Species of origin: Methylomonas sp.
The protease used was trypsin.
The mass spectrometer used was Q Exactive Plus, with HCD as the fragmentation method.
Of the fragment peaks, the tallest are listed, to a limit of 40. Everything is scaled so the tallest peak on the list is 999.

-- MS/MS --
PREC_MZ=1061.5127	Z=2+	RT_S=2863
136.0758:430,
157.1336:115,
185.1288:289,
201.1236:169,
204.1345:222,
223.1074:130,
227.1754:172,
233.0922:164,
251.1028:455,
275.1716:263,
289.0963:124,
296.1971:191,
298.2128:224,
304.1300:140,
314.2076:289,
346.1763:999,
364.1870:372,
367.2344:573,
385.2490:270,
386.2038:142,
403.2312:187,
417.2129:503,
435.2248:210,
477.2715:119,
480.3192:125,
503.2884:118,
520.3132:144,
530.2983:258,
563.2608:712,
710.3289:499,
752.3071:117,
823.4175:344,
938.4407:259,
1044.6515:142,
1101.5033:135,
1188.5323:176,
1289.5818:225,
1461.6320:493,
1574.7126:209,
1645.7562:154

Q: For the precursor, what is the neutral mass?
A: 2121.011 Da, i.e. (m/z − 1.00728) × 2.

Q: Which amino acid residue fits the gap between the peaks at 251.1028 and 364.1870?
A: A difference of 113.0842 is observed; it matches leucine or isoleucine (L/I), residue mass 113.0841.

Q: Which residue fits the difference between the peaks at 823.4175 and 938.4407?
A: The gap comes to 115.0232. The residue that fits is aspartate (D), residue mass 115.0269.

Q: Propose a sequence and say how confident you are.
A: YSILALGDTSYDLFC(cam)QAGK
ID confidence: very strong

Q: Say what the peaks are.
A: 204.13 (y2), 275.17 (y3), 403.23 (y4), 563.26 (y5), 710.33 (y6), 823.42 (y7), 938.44 (y8), 1101.50 (y9), 1188.53 (y10), 1289.58 (y11), 1461.63 (y13), 1574.71 (y14), 1645.76 (y15), 251.10 (b2), 364.19 (b3), 477.27 (b4), 386.20 (y4-NH3), 233.09 (b2-H2O), 346.18 (b3-H2O), 530.30 (b5-H2O), 223.11 (a2), 157.13 (int LA-CO), 185.13 (int LA), 201.12 (int SI), 227.18 (int IL), 289.10 (int C(cam)Q), 296.20 (int SIL-H2O), 298.21 (int ILA), 314.21 (int SIL), 136.08 (imm. Y)